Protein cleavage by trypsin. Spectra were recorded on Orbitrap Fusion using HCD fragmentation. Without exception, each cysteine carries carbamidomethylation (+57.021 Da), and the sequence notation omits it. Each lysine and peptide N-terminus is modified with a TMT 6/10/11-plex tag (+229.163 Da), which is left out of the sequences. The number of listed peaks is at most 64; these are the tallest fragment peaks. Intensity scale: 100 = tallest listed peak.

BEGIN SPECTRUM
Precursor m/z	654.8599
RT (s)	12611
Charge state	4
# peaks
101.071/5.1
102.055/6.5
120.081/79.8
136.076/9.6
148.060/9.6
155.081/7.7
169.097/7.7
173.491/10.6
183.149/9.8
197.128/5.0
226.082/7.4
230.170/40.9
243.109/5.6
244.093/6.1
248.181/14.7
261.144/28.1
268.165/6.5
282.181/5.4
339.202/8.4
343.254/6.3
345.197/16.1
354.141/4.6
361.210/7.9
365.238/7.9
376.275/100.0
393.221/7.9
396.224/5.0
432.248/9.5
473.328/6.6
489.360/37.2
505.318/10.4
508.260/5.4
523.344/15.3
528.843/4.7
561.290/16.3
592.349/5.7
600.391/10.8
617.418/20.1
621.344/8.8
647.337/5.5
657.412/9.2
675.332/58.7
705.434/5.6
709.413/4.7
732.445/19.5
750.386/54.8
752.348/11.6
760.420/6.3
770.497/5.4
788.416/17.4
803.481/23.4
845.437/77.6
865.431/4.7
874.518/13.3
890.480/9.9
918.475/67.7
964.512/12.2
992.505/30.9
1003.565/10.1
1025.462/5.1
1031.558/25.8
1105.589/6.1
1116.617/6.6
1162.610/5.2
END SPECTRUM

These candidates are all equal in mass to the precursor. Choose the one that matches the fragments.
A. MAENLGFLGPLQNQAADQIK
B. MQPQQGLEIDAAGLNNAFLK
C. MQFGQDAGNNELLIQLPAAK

A

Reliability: 99%
Annotation: 376.275 y_1 | 489.360 y_2 | 617.418 y_3 | 732.445 y_4 | 803.481 y_5 | 874.518 y_6 | 1116.617 y_8 | 361.210 b_1 | 432.248 b_2 | 561.290 b_3 | 675.332 b_4 | 788.416 b_5 | 845.437 b_6 | 992.505 b_7 | 1105.589 b_8 | 1162.610 b_9 | 600.391 y_3-NH3 | 647.337 a_4 | 760.420 a_5 | 964.512 a_7 | 155.081 internal GP | 226.082 internal EN-H2O | 243.109 internal QN | 244.093 internal EN | 268.165 internal LGP | 339.202 internal PLQ | 396.224 internal GPLQ | 101.071 imm(Q) | 102.055 imm(E) | 120.081 imm(F) | 230.170 cleaved tag